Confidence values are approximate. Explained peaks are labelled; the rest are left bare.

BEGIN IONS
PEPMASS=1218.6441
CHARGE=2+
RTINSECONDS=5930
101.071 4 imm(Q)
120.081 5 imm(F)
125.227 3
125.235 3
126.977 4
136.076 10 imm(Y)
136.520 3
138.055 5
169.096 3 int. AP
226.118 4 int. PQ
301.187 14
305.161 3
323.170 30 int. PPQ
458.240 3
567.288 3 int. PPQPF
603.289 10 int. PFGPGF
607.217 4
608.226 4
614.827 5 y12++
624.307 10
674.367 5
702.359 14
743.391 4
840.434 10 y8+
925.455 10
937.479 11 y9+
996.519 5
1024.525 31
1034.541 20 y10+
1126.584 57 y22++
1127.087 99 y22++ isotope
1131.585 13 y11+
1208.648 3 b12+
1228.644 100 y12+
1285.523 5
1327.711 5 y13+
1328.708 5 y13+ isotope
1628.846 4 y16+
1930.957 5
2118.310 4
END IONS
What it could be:
- LAPPQPFGPGFVPPPPPPPYGPGR, probability 90%
PTMs: none
Intensity explained: 74%
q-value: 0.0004
Protein match: Submaxillary gland androgen-regulated protein 3B (SMR3B, P02814)
Position in protein: 35-58
Organism: Homo sapiens

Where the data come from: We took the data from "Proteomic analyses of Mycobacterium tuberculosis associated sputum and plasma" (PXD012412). Species listed for the study: Mycobacterium tuberculosis and Homo sapiens. Proteins digested by filter-aided sample preparation (FASP) with trypsin; shotgun LC-MS/MS on an Ultimate 3000 nano-LC coupled to a Q Exactive mass spectrometer, data-dependent acquisition. Sample conditions: extract: FASP tryptic digest. The protease used was trypsin. These are HCD spectra acquired on Q Exactive.